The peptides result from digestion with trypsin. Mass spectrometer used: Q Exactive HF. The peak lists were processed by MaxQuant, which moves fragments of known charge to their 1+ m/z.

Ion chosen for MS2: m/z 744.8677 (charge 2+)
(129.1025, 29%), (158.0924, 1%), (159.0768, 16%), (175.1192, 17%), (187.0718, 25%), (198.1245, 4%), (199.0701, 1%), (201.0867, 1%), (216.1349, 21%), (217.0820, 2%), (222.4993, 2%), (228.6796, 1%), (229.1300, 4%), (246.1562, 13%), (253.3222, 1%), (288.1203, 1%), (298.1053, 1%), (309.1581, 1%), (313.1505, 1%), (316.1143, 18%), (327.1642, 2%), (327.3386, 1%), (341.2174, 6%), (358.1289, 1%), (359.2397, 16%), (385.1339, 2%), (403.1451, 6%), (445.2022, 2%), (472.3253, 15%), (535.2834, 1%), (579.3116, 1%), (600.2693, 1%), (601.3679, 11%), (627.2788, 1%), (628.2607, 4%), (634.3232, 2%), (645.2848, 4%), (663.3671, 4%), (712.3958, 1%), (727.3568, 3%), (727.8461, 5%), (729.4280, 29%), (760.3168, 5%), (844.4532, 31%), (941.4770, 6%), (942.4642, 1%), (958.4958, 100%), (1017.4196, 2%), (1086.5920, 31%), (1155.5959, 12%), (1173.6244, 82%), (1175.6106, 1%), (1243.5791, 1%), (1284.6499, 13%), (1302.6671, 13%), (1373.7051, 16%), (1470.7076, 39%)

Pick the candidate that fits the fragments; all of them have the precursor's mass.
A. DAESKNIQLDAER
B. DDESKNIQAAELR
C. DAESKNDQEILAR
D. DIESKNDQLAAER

Pick C, DAESKNDQEILAR.

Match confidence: 0.99
Peaks accounted for: 158.0924 = y1-NH3, 159.0768 = a2, 175.1192 = y1, 187.0718 = b2, 198.1245 = SK-H2O internal, 199.0701 = ES-H2O internal, 201.0867 = AE internal, 216.1349 = SK internal, 217.0820 = ES internal, 229.1300 = y2-NH3, 246.1562 = y2, 288.1203 = a3, 298.1053 = b3-H2O, 316.1143 = b3, 359.2397 = y3, 385.1339 = b4-H2O, 403.1451 = b4, 445.2022 = SKND internal, 472.3253 = y4, 535.2834 = y9-NH3++, 601.3679 = y5, 627.2788 = b6-H2O, 628.2607 = b6-NH3, 645.2848 = b6, 712.3958 = y6-NH3, 729.4280 = y6, 760.3168 = b7, 844.4532 = y7, 941.4770 = y8-NH3, 958.4958 = y8, 1017.4196 = b9, 1086.5920 = y9, 1173.6244 = y10, 1243.5791 = b11, 1284.6499 = y11-H2O, 1302.6671 = y11, 1373.7051 = y12